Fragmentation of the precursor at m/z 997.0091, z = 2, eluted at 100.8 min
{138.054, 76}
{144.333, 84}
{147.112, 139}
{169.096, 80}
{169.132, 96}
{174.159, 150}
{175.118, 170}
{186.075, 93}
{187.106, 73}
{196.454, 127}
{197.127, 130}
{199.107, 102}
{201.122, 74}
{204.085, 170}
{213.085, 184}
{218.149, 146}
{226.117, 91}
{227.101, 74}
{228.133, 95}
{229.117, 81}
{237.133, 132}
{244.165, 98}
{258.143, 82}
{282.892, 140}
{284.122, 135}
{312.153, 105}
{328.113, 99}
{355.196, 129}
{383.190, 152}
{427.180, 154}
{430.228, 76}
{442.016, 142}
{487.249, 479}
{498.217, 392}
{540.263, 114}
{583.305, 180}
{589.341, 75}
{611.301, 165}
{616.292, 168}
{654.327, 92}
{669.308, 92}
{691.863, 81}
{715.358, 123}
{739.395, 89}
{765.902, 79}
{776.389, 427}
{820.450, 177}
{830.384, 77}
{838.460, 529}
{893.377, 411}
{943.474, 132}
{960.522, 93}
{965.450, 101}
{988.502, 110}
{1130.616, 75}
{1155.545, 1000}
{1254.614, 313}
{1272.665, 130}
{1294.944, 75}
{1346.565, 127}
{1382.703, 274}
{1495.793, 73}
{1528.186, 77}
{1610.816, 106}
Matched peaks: 147.112 (y1), 169.096 (b2), 169.132 (int. VP-CO), 197.127 (int. VP), 201.122 (y2-NH3), 213.085 (int. PD), 218.149 (y2), 229.117 (int. DI), 284.122 (b3), 312.153 (int. PDV), 355.196 (a4), 383.190 (b4), 427.180 (int. PDVD), 430.228 (y4), 487.249 (y5), 498.217 (b5), 540.263 (int. PDVDI), 583.305 (a6), 611.301 (b6), 616.292 (y6), 669.308 (int. PDIDVE), 691.863 (y13^2+), 715.358 (y7), 739.395 (b7), 820.450 (b8-H2O), 830.384 (y8), 838.460 (b8), 943.474 (y9), 1155.545 (y11), 1254.614 (y12), 1382.703 (y13), 1495.793 (y14), 1610.816 (y15)
Likeliest peptide: APDVDIKVPDIDVEGPDAK 99%
Mods: none; Formula: C87H141N21O32; Calculated mass: 1992.0052 Da; Precursor error: -0.8 ppm; Species: Sparus aurata; Measured neutral mass: 1992.004 Da; Residues whose order the peaks leave open: A1-P2, P9-D10, P16-D17

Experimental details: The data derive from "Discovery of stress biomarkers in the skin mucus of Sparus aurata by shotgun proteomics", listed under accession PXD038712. Species: Sparus aurata. Sample conditions: material: skin mucus; treatment: hypoxia. Enzyme: trypsin. Analysis was carried out on Q Exactive.